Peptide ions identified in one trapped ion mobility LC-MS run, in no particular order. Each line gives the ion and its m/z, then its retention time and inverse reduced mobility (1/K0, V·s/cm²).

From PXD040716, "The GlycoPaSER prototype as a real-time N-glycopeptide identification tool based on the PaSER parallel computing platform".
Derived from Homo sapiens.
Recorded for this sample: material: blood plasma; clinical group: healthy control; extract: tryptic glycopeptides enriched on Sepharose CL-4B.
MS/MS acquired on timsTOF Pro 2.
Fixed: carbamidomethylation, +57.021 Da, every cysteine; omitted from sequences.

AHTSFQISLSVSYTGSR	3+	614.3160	10.7	1.020